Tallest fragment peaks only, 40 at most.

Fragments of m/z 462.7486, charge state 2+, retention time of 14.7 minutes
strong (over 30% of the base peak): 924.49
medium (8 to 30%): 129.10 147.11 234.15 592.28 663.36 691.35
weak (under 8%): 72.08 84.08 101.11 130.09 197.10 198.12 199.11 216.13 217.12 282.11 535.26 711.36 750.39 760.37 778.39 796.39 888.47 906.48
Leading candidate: GRASYGVSK
Assignment confidence: 99%
Modified residues: none; Precursor error: +0.2 ppm; Explained intensity: 94%; Bonds covered: 5 of 8; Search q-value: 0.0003; Order taken from the database: G1-R2, A3-Y5
Fragment assignments:
147.11 → y1
234.15 → y2
711.36 → y7
535.26 → b5
592.28 → b6
691.35 → b7
778.39 → b8
129.10 → y1-H2O
130.09 → y1-NH3
216.13 → y2-H2O
217.12 → y2-NH3
197.10 → b2-NH3
760.37 → b8-H2O
663.36 → a7
750.39 → a8
924.49 → p
72.08 → V immonium
84.08 → K-NH3 immonium
101.11 → K immonium

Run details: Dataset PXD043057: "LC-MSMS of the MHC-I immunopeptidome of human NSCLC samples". Sampled organism(s): Homo sapiens. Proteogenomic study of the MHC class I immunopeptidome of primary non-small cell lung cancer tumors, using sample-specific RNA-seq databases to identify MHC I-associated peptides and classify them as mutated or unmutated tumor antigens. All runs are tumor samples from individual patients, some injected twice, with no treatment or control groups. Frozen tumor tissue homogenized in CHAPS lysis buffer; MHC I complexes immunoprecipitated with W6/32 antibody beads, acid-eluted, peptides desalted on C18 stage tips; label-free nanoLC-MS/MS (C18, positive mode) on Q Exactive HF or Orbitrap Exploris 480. Recorded for this sample: material: lung tumor tissue; clinical group: non-small cell lung carcinoma; extract: MHC class I immunoprecipitation (W6/32), eluted peptides. The peptides were analyzed without enzymatic digestion.